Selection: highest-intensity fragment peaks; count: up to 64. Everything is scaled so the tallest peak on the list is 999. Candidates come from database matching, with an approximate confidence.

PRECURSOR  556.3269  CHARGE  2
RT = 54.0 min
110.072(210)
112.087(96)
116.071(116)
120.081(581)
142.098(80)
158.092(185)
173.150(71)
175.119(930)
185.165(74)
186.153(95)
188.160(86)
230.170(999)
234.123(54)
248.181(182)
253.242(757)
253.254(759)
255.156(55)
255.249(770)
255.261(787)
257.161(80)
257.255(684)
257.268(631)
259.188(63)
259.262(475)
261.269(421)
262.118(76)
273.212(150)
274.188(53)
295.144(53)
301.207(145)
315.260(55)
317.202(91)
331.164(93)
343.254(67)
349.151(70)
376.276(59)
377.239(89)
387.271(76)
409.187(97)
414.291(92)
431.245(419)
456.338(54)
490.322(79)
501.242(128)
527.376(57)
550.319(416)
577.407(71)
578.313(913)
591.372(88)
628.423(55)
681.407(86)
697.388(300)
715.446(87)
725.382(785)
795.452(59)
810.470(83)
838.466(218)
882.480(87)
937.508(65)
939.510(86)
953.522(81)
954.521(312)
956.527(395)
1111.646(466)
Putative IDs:
1. [TMT6plex]-SNFFLVR: 0.98
Molecular formula: C50[13C]4H83N12[15N]O12
Bonds covered: 6 of 6
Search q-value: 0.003
Cleavage: one end was not made by the enzyme
Peak assignments:
y(1): 175.119
y(2): 274.188
y(3): 387.271
y(5): 681.407
y(6): 795.452
b(1): 317.202
b(2): 431.245
b(3): 578.313
b(4): 725.382
b(5): 838.466
y(1)-NH3: 158.092
y(2)-NH3: 257.161
a(3): 550.319
a(4): 697.388
a(5): 810.470
prec: 1111.646
int NFF: 409.187
immonium R-NH3: 112.087
immonium F: 120.081
cleaved tag: 230.170

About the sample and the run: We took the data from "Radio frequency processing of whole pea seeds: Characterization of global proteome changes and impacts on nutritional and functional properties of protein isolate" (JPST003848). Sample source (organism): Lathyrus oleraceus subsp. oleraceus. Experimental condition: material: seed protein isolate. Cleaved with trypsin. Spectra were acquired on Q Exactive.